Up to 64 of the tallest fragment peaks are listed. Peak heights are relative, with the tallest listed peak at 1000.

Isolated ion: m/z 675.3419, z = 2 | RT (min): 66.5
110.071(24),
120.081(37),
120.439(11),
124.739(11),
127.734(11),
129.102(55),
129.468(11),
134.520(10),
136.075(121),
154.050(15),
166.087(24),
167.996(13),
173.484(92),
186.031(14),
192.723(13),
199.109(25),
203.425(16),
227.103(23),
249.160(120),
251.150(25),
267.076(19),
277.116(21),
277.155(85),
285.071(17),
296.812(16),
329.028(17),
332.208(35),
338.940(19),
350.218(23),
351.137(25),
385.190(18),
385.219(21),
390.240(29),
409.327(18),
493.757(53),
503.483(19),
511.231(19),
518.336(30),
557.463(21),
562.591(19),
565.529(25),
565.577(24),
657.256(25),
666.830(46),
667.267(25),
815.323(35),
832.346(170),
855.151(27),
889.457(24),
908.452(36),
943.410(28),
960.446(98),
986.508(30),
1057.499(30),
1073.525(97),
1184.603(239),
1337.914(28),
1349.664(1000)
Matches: {"YLIKPPDNNEF": "strong, 90%"}
Modifications: none | Formula: C63H92N14O19 | Calculated mass: 1348.6663 Da | Error: +2.2 ppm | Explained intensity: 38% | Bond coverage: 4 of 10 | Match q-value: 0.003 | Source protein: Chromodomain-helicase-DNA-binding protein 1 (CHD1, O14646) | Location: 763-773 | Species: Homo sapiens | Order not fixed by the main ion series: Y1-L2, P5-E10
Identified fragments:
ion	m/z
y1	166.087
y7	832.346
y8	960.446
y9	1073.525
b2	277.155
b3	390.240
b4	518.336
b10	1184.603
y2-H2O	277.116
y7-NH3	815.323
y8-NH3	943.410
a2	249.160
precursor-NH3(2+)	666.830
int(PPDNNE)	667.267
F immonium	120.081
Y immonium	136.075

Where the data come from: The specimen is from Homo sapiens. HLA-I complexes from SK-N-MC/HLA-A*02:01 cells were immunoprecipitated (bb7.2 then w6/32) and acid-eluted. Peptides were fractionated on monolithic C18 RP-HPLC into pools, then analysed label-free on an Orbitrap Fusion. Conditions of this sample: run type: fraction series; strain: SK-N-MC expressing HLA-A*02:01; material: cells; health: Ewing sarcoma; treatment: untreated; extract: HLA class I peptides (bb7.2 immunoprecipitation); fraction: 1. Sample preparation did not include digestion with a protease. The spectra were recorded on Orbitrap Fusion.